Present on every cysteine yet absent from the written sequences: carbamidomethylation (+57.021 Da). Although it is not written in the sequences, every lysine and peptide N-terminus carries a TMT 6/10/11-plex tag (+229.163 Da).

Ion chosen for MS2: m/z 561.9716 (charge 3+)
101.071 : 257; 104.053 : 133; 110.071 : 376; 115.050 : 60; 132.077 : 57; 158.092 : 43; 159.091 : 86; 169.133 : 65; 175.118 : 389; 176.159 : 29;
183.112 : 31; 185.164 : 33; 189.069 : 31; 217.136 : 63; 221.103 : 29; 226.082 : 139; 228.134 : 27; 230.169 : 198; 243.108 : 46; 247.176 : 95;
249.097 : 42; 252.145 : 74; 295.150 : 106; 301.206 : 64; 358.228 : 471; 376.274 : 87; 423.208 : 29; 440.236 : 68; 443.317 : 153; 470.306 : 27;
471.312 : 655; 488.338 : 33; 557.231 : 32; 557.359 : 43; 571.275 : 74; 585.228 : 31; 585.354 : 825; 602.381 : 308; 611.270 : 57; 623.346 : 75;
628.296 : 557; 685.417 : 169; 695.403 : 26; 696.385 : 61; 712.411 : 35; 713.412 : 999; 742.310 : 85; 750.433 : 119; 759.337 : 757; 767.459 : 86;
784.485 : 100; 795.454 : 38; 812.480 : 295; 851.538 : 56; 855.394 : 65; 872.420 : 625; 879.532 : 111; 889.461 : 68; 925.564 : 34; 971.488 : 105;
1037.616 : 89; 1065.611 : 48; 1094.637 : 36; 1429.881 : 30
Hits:
1. AGLNQVIMGMQHR	confident, 99%
Modified residues: only the fixed ones
Chemical formula: C68[13C]4H123N22[15N]O19S2
Theoretical neutral mass: 1682.8912 Da
Error: +1.1 ppm
Matched intensity: 79%
Backbone bonds with an ion: 11 of 12
Taxon: Nematostella vectensis
Measured neutral mass: 1682.893 Da
Residues whose order the peaks leave open: Q11-H12
Peak annotations: y1 175.118, y3 440.236, y4 571.275, y5 628.296, y6 759.337, y7 872.420, y8 971.488, b1 301.206, b2 358.228, b3 471.312, b4 585.354, b5 713.412, b6 812.480, b7 925.564, y1-NH3 158.092, y2-NH3 295.150, y3-NH3 423.208, y5-NH3 611.270, y6-NH3 742.310, y7-NH3 855.394, b5-H2O 695.403, b5-NH3 696.385, b6-NH3 795.454, a3 443.317, a4 557.359, a5 685.417, a6 784.485, internal MG 189.069, internal LN 228.134, internal NQ 243.108, Q immonium 101.071, M immonium 104.053, H immonium 110.071, cleaved tag 230.169

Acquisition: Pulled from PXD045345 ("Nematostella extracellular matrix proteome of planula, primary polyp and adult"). Organism: Nematostella vectensis. Conditions of this sample: material: decellularized mesoglea (extracellular matrix). Proteins were proteolysed with trypsin. Data acquired on Q Exactive.